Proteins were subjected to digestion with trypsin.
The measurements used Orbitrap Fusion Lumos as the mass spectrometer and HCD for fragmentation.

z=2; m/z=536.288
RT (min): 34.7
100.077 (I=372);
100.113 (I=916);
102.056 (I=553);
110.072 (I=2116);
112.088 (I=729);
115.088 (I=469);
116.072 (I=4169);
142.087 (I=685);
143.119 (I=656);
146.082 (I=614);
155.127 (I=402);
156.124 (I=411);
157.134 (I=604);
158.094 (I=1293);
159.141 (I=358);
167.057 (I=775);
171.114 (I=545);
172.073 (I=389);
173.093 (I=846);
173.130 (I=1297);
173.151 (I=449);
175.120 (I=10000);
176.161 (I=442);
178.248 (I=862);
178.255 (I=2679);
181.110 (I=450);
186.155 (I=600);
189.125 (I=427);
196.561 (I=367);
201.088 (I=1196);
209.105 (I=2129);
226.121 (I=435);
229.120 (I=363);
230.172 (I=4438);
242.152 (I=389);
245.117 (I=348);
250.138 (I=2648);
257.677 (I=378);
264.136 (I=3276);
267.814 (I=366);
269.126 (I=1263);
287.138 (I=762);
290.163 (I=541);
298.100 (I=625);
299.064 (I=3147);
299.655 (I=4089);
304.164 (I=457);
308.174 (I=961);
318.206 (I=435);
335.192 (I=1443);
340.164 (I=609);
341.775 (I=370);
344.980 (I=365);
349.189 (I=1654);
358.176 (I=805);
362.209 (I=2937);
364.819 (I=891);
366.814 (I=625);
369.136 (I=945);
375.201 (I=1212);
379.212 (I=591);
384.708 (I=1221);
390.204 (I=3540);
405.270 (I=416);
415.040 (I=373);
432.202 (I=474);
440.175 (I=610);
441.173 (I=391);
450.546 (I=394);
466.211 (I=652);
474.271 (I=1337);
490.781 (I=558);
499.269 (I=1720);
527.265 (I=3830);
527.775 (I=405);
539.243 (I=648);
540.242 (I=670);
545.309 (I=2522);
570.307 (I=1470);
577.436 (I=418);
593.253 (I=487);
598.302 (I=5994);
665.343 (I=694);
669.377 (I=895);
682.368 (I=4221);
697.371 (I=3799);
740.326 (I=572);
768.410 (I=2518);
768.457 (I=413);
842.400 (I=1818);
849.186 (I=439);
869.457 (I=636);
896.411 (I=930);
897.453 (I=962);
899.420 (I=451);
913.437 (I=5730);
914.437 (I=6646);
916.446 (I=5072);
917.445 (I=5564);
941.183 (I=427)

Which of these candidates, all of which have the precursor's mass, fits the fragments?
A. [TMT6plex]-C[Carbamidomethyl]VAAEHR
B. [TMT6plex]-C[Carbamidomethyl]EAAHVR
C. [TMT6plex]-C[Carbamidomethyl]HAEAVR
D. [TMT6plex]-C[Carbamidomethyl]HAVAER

Best fit: D
The b and y ion matches total 4 for A, 4 for B, 8 for C and 14 for D.

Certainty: secure, 99%
Annotated peaks: {"Imm-E": 102.056, "Imm-H": 110.072, "Imm-R-NH3": 112.088, "y1-NH3": 158.094, "y1": 175.120, "tag ion": 230.172, "int AVA": 242.152, "y2-NH3": 287.138, "y2": 304.164, "int HAV": 308.174, "b4^2": 349.189, "y3-NH3": 358.176, "a1": 362.209, "y3": 375.201, "int HAVA": 379.212, "b5^2": 384.708, "b1": 390.204, "y4": 474.271, "a2": 499.269, "b2": 527.265, "parent-NH3^2": 527.775, "y5": 545.309, "a3": 570.307, "b3": 598.302, "y6-NH3": 665.343, "a4": 669.377, "y6": 682.368, "b4": 697.371, "b5": 768.410, "a6": 869.457, "b6": 897.453}